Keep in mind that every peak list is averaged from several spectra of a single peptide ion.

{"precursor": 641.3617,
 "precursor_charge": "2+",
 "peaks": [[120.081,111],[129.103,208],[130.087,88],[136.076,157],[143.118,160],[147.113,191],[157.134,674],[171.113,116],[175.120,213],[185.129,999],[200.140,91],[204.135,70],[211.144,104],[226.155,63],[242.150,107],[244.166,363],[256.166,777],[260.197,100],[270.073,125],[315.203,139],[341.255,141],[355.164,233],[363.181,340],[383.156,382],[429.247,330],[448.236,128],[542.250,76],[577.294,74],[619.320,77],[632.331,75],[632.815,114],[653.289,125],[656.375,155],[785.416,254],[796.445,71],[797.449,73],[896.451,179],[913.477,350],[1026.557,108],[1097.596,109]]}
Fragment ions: 147.113 -> y1, 244.166 -> y2, 315.203 -> y3, 429.247 -> y4, 656.375 -> y6, 785.416 -> y7, 913.477 -> y8, 1026.557 -> y9, 1097.596 -> y10, 185.129 -> b2, 256.166 -> b3, 129.103 -> y1-H2O, 130.087 -> y1-NH3, 226.155 -> y2-H2O, 896.451 -> y8-NH3, 448.236 -> y8-H2O++, 157.134 -> a2, 242.150 -> internal IQ
Proposed sequence: LAAIQENLNAPK [0.99]
PTMs: none
Chemical formula: C56H96N16O18
Theoretical neutral mass: 1280.7089 Da
Stretches of unproven order: L1-A2, N7-L8

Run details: Organism: Escherichia coli. Acquired with HCD fragmentation.